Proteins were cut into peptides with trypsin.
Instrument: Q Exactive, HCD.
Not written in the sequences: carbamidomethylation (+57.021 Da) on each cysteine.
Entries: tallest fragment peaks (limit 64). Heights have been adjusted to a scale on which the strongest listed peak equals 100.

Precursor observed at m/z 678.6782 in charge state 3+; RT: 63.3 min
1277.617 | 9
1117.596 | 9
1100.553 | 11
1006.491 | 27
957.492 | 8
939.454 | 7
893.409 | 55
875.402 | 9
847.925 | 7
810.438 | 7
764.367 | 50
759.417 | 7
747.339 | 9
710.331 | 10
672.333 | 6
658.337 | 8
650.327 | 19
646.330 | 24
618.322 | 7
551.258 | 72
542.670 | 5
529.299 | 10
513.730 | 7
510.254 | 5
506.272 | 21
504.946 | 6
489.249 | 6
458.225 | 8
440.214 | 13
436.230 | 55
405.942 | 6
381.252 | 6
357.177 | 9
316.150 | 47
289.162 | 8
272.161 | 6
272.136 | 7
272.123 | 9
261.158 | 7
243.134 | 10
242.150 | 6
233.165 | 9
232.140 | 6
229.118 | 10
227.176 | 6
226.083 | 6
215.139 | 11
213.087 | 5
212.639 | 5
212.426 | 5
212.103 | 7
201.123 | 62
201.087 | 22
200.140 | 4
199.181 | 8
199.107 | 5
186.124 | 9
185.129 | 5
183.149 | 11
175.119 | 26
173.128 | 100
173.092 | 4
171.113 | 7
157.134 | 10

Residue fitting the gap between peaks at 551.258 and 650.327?
Gap: 99.069 | Match: valine (V) | Residue mass: 99.068

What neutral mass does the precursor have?
From (m/z − 1.00728) × 3 we get 2033.013 Da.

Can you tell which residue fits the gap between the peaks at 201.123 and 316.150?
The difference is 115.027, which corresponds to aspartate (D), residue mass 115.027.

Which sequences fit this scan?
SIDLQTVAEALENVDFNR [99%]

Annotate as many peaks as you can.
m/z 175.12: y1
m/z 289.16: y2
m/z 436.23: y3
m/z 551.26: y4
m/z 650.33: y5
m/z 764.37: y6
m/z 893.41: y7
m/z 1006.49: y8
m/z 1277.62: y11
m/z 201.12: b2
m/z 316.15: b3
m/z 658.34: b6
m/z 957.49: b9
m/z 272.14: y2-17
m/z 747.34: y6-17
m/z 875.40: y7-18
m/z 810.44: b8-18
m/z 173.13: a2
m/z 157.13: internal AL-28
m/z 171.11: internal VA
m/z 173.09: internal AE-28
m/z 185.13: internal AL
m/z 201.09: internal AE
m/z 215.14: internal LE-28
m/z 229.12: internal ID
m/z 242.15: internal LQ
m/z 243.13: internal LE
m/z 272.12: internal AEA
m/z 272.16: internal TVA
m/z 357.18: internal DLQ
m/z 458.23: internal DLQT

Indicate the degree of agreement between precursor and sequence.
The computed m/z is 678.6761; the error is therefore +3.1 ppm.

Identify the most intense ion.
The peak at m/z 173.128 comes from a2, that is, the first 2 residues (SI), charge 1+, minus CO.

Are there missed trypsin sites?
Zero missed sites.